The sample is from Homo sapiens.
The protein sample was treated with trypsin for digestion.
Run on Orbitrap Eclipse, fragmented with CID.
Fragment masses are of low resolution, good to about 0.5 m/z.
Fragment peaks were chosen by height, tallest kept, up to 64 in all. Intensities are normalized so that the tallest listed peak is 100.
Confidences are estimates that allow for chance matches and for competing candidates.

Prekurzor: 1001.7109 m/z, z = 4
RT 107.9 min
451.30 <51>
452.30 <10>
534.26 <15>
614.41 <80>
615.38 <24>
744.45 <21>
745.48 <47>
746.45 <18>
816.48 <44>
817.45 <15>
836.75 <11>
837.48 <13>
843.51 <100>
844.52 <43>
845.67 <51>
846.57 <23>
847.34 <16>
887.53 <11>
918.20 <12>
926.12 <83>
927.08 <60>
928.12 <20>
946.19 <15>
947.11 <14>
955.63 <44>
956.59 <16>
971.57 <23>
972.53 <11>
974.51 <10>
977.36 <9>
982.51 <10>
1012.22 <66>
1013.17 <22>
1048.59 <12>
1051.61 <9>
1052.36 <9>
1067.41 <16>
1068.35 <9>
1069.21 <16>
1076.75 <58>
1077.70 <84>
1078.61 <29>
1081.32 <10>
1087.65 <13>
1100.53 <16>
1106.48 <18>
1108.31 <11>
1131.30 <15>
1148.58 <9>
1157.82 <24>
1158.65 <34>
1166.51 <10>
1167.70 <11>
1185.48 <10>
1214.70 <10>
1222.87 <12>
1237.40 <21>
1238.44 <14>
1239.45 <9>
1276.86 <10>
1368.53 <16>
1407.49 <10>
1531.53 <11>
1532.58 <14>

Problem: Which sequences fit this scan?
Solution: [TMTpro]-NDPLVQENGC[Carbamidomethyl]EEYGIMC[Carbamidomethyl]PMEEVMSAAMYK[TMTpro] (confidence 0.99)

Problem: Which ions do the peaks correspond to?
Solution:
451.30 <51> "y1"
452.30 <10> "y1 iso1"
534.26 <15> "b2"
614.41 <80> "y2"
615.38 <24> "y2 iso1"
744.45 <21> "b4"
745.48 <47> "y3"
746.45 <18> "y3 iso1"
816.48 <44> "y4"
817.45 <15> "y4 iso1"
836.75 <11> "?"
837.48 <13> "?"
843.51 <100> "b5"
844.52 <43> "b5 iso1"
845.67 <51> "?"
846.57 <23> "?"
847.34 <16> "?"
887.53 <11> "y5"
918.20 <12> "?"
926.12 <83> "y13^2+"
927.08 <60> "?"
928.12 <20> "?"
946.19 <15> "?"
947.11 <14> "?"
955.63 <44> "b14^2+"
956.59 <16> "?"
971.57 <23> "b6"
972.53 <11> "b6 iso1"
974.51 <10> "y6"
977.36 <9> "?"
982.51 <10> "y14-18^2+"
1012.22 <66> "b15^2+"
1013.17 <22> "?"
1048.59 <12> "?"
1051.61 <9> "?"
1052.36 <9> "?"
1067.41 <16> "?"
1068.35 <9> "?"
1069.21 <16> "?"
1076.75 <58> "y16^2+"
1077.70 <84> "b16^2+"
1078.61 <29> "?"
1081.32 <10> "?"
1087.65 <13> "?"
1100.53 <16> "b7"
1106.48 <18> "?"
1108.31 <11> "?"
1131.30 <15> "?"
1148.58 <9> "b17-18^2+"
1157.82 <24> "b17^2+ or y17^2+"
1158.65 <34> "?"
1166.51 <10> "?"
1167.70 <11> "?"
1185.48 <10> "?"
1214.70 <10> "b8"
1222.87 <12> "y18^2+"
1237.40 <21> "?"
1238.44 <14> "?"
1239.45 <9> "?"
1276.86 <10> "?"
1368.53 <16> "?"
1407.49 <10> "?"
1531.53 <11> "?"
1532.58 <14> "?"

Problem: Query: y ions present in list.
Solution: y1, y2, y3, y4, y5, y6, y13, y16 and y18.

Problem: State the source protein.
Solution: Oxidation resistance protein 1 (OXR1, Q8N573), residues 247 to 275.

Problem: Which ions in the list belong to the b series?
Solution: b2, b4, b5, b6, b7, b8, b14, b15 and b16.